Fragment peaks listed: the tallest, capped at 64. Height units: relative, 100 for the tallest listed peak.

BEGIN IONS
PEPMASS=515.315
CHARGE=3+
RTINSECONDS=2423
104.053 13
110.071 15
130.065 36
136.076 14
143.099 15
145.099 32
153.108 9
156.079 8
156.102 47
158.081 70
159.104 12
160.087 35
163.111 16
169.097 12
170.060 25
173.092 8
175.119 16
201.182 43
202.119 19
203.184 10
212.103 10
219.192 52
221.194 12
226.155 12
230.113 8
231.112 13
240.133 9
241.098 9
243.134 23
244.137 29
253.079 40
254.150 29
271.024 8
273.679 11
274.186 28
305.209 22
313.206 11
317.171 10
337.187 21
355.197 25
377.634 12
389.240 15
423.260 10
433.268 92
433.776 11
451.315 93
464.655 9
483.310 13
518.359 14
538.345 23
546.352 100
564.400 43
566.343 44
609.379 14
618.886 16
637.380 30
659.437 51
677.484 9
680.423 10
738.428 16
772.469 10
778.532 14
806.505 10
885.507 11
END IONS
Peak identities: {"intact tag": 305.21, "b1": 433.27, "y1": 451.32, "a2": 518.36, "b2": 546.35, "y2": 566.34, "y3": 637.38, "b3": 659.44, "y4": 738.43, "parent^2+": 772.47, "b4": 806.51}
Match: [iTRAQ8plex]-QLLFTADK[iTRAQ8plex]
Confidence: 0.99
Formula: C57[13C]14H118N16[15N]2O19 | Monoisotopic mass: 1542.9231 Da | Bonds covered: 7 of 7 | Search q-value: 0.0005 | Measured neutral mass: 1542.923 Da | Order taken from the database: none

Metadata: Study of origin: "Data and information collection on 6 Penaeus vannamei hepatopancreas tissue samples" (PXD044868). Organism(s): Penaeus vannamei. Sample details: material: hepatopancreas; treatment: white spot syndrome virus infection; time: 12 h post infection. Digestion was done with trypsin. Instrument of acquisition: Q Exactive HF.